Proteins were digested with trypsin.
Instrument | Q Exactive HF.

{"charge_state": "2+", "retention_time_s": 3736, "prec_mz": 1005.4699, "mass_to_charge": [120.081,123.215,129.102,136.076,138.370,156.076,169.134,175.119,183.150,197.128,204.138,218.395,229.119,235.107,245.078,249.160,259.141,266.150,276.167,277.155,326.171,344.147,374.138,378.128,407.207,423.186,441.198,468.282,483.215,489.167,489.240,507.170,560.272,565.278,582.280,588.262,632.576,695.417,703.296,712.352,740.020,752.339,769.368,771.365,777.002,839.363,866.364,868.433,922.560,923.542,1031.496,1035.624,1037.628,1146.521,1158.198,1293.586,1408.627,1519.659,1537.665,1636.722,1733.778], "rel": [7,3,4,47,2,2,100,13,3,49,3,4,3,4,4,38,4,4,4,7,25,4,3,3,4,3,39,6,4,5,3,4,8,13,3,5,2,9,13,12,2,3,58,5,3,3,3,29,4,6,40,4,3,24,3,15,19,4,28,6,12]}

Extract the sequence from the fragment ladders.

The precursor m/z of 1005.4699 at charge 2+ translates to a neutral mass of 2008.925 Da.

y series read C-terminus first; origin at water plus a proton (19.018):
y1 175.119: +156.101 = R
y2 276.167: +101.048 = T
y3 407.207: +131.040 = M
y5 565.278: +158.071 = a gap that fits A + S, or G + T (order open)
y6 712.352: +147.074 = F
y7 769.368: +57.016 = G
y8 868.433: +99.065 = V
y9 1031.496: +163.063 = Y
y10 1146.521: +115.025 = D
y11 1293.586: +147.065 = F
y12 1408.627: +115.041 = D
y13 1537.665: +129.038 = E
y14 1636.722: +99.057 = V
y15 1733.778: +97.056 = P
Gap from the last y ion to MH+: 276.15 = a gap that fits L/I + Y (order open)

From these steps alone: (276.15 Da)PVEDFDYVGF(158.071 Da)MTR.

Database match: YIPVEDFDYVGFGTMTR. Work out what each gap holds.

276.15: YI, 276.147 by calculation
158.071: GT, 158.069 by calculation
Peptide mass: 2008.924 Da (calculated).

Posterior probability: 99%
Fragment assignments:
ion	m/z
y1	175.119
y2	276.167
y3	407.207
y5	565.278
y6	712.352
y7	769.368
y8	868.433
y9	1031.496
y10	1146.521
y11	1293.586
y12	1408.627
y13	1537.665
y14	1636.722
y15	1733.778
b2	277.155
y7-NH3	752.339
y13-H2O	1519.659
b2-H2O	259.141
a2	249.160
internal PV-CO	169.134
internal PV	197.128
internal VE	229.119
internal ED	245.078
internal PVE	326.171
internal VED	344.147
internal DFD	378.128
internal PVED	441.198
internal EDFD	507.170
internal PVEDFD	703.296
F immonium	120.081
Y immonium	136.076